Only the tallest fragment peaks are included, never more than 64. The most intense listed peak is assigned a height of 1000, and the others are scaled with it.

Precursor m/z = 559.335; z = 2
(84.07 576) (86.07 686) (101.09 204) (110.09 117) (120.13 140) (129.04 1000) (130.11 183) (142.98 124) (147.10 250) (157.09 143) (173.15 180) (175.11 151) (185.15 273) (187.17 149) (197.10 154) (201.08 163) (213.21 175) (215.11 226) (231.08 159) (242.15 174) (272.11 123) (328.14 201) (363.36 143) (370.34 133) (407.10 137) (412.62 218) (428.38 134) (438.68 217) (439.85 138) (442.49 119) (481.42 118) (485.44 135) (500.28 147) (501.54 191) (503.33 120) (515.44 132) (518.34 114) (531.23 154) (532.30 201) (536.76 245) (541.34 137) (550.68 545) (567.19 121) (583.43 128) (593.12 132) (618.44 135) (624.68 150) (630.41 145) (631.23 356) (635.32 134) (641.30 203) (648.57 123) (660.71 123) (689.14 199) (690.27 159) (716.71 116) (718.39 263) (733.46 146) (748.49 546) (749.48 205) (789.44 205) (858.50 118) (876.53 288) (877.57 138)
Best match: KIKPDELFK
Match probability: 98%
Also possible: none in contention
Modifications: none | Elemental formula: C53H88N12O14 | Calculated mass: 1116.6543 Da | Bonds covered: 3 of 8 | Species: Toxoplasma gondii | Precursor neutral mass: 1116.655 Da
Assignments:
* 86.07 = imm(L/I)
* 101.09 = a1
* 120.13 = imm(F)
* 129.04 = y1-H2O
* 147.10 = y1
* 242.15 = b2
* 370.34 = b3
* 550.68 = parent-H2O 2+
* 748.49 = y6
* 749.48 = y6 13C
* 876.53 = y7
* 877.57 = y7 13C

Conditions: Sample origin: Toxoplasma gondii. Cryo-EM structures of the Toxoplasma gondii conoid complexes were determined and conoid proteins identified. Proteomics of isolated conoid preparations (gel-separated, pooled sections) supported protein identification; a single run is deposited. Digested with trypsin. Run on Orbitrap Eclipse. Fragment m/z values are accurate only to about 0.5.